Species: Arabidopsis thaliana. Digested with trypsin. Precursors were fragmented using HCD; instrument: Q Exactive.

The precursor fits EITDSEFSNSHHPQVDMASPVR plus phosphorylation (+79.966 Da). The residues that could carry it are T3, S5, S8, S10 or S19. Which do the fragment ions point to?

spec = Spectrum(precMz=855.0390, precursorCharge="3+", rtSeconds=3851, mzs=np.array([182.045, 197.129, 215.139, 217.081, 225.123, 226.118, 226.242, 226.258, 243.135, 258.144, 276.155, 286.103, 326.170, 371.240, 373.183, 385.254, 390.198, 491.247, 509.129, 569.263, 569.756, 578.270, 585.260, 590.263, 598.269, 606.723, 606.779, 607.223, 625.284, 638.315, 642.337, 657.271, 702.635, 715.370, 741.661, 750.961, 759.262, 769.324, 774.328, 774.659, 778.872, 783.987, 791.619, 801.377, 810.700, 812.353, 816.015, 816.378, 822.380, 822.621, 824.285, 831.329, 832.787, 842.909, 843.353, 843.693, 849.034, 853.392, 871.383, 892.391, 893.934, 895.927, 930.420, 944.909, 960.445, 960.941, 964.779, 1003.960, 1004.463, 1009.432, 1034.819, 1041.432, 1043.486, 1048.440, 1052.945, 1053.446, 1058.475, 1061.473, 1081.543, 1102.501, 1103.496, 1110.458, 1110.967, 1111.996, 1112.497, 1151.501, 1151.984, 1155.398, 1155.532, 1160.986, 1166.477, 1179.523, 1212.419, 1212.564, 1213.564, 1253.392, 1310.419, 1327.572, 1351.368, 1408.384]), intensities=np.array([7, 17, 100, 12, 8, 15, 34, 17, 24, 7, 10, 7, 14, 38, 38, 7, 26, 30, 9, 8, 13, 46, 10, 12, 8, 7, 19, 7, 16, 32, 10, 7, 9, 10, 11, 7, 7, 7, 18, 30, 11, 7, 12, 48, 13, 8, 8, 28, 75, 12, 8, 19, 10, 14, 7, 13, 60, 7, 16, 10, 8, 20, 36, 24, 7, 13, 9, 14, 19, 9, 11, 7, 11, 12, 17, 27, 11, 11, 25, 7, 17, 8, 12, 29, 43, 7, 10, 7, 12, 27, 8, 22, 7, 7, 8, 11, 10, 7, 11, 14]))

Site = S19; peptide = EITDSEFSNSHHPQVDMAS(ph)PVR. The assignment to S19 agrees with y10²⁺ at 590.263 and y10 at 1179.523, while the assignment to S10 does not. S19, not S8, is consistent with y10²⁺ at 590.263 and y10 at 1179.523. Placement on S19 fits y15²⁺ at 871.383, y16²⁺ at 944.909 and y10 at 1179.523; placement on S5 does not.

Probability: 99%
Fragment annotation:
* 215.139 = a2
* 225.123 = b2-H2O
* 243.135 = b2
* 326.170 = b3-H2O
* 371.240 = y3
* 590.263 = y10²⁺
* 642.337 = y6-H3PO4
* 657.271 = b6-H2O
* 774.328 = y20³⁺
* 774.659 = y20³⁺ M+1
* 778.872 = y14-H3PO4²⁺
* 822.380 = precursor-H3PO4³⁺
* 849.034 = precursor-H2O³⁺
* 871.383 = y15²⁺
* 895.927 = y16-H3PO4²⁺
* 944.909 = y16²⁺
* 960.445 = y17-H3PO4²⁺
* 960.941 = y17-H3PO4²⁺ M+1
* 1003.960 = y18-H3PO4²⁺
* 1004.463 = y18-H3PO4²⁺ M+1
* 1009.432 = y17²⁺
* 1052.945 = y18²⁺
* 1053.446 = y18²⁺ M+1
* 1061.473 = y19-H3PO4²⁺
* 1081.543 = y10-H3PO4
* 1110.458 = b10
* 1111.996 = y20-H3PO4²⁺
* 1112.497 = y20-H3PO4²⁺ M+1
* 1151.984 = y20-H2O²⁺
* 1160.986 = y20²⁺
* 1179.523 = y10